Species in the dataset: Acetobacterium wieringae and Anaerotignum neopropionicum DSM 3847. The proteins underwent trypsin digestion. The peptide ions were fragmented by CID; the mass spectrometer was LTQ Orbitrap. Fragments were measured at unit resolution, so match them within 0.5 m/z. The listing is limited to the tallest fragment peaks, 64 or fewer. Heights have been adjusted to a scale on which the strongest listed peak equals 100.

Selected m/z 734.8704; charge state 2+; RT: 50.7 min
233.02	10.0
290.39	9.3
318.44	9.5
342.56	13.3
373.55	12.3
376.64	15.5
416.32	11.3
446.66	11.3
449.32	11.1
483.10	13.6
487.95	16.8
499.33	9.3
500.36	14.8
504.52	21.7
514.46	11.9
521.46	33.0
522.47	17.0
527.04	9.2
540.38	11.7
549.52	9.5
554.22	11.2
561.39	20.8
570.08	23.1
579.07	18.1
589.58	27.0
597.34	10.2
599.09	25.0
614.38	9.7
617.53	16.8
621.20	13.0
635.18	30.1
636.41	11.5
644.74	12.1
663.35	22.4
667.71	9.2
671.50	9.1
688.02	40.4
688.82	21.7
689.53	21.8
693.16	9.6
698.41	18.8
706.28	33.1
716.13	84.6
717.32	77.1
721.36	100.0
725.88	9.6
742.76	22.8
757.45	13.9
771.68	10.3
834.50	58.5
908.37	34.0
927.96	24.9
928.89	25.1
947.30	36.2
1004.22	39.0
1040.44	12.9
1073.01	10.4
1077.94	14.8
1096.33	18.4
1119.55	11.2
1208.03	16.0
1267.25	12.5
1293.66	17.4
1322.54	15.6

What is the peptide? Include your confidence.
SDFDGLIC(cam)GMLLK
P(correct): 90%

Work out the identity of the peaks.
504.52 -> y4 | 561.39 -> y5 | 721.36 -> y6 | 834.50 -> y7 | 1004.22 -> y9 | 1119.55 -> y10 | 635.18 -> b6 | 908.37 -> b8 | 1096.33 -> b10 | 1322.54 -> b12 | 947.30 -> y8 or b9-H2O | 725.88 -> prec-H2O++

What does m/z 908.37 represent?
At m/z 908.37: b8, corresponding to the first 8 residues (SDFDGLIC), charge 1+.